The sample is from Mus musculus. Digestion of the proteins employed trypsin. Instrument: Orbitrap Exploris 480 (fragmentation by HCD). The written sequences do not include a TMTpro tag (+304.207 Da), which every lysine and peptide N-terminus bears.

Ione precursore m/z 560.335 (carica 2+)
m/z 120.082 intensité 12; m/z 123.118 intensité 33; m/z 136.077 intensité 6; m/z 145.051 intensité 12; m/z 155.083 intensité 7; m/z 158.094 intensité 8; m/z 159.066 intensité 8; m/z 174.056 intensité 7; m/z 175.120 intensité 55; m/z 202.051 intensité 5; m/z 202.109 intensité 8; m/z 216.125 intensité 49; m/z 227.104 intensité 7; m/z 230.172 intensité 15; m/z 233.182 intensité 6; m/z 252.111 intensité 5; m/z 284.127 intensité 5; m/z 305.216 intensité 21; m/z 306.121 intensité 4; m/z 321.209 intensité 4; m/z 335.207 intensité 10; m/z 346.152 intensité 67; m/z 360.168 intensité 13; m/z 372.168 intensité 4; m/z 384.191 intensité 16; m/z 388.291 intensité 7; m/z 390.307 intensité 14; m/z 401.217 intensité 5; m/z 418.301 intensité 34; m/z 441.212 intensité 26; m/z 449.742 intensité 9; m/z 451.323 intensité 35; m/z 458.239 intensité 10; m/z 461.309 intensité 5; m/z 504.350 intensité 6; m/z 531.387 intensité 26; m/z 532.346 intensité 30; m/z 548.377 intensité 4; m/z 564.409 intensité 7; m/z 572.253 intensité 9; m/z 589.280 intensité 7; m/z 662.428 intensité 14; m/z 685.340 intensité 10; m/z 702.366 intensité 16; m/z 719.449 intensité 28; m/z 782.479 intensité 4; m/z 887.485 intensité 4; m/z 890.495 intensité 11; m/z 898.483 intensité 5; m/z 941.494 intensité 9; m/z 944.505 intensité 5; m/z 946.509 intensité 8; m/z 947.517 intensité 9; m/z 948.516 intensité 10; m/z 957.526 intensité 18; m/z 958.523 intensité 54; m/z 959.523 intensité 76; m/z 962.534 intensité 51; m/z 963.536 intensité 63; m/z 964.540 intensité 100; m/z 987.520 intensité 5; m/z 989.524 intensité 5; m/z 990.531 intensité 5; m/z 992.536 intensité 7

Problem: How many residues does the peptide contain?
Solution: The peptide has 7 residues.

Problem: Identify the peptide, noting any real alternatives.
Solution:
- ILMGPER [firm, 98%]

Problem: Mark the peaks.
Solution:
mz,ion
175.120,y1
401.217,y3
458.239,y4
589.280,y5
702.366,y6
418.301,b1
531.387,b2
662.428,b3
719.449,b4
158.094,y1-NH3
384.191,y3-NH3
441.212,y4-NH3
572.253,y5-NH3
685.340,y6-NH3
390.307,a1
284.127,internal GPE
305.216,intact tag

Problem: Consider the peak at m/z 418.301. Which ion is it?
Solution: Assignment for m/z 418.301: b1, i.e. the first residue (I), charge 1+.